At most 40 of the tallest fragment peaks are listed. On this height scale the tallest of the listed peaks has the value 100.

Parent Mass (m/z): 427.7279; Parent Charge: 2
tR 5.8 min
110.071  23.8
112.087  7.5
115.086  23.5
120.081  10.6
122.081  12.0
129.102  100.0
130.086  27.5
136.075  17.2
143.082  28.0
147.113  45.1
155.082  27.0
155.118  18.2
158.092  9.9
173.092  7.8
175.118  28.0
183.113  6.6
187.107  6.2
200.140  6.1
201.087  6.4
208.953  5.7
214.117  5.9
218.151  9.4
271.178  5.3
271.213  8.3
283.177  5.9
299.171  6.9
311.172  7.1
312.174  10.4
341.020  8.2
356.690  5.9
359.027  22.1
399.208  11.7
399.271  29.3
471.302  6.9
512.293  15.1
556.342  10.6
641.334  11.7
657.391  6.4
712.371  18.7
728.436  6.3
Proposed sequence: AAAELSHR, 0.99
Mods: none; Molecular formula: C35H59N13O12; Mass error: +0.7 ppm; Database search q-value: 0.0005; Measured neutral mass: 853.441 Da; Specificity: one end was not made by the enzyme
Fragment ions:
175.118 y1
312.174 y2
399.208 y3
512.293 y4
641.334 y5
712.371 y6
356.690 y6^2
143.082 b2
214.117 b3
158.092 y1-NH3
115.086 a2
110.071 immonium H
112.087 immonium R-NH3

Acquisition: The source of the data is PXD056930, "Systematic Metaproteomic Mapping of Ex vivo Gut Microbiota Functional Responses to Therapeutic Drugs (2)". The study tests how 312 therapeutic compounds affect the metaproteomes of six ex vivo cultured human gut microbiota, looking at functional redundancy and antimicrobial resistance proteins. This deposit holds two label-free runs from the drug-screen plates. Sample details: organism: human gut metagenome; material: feces (ex vivo cultured gut microbiota). The peptides come from proteins digested with trypsin. Spectra were acquired by HCD fragmentation; the instrument was Orbitrap Exploris 480.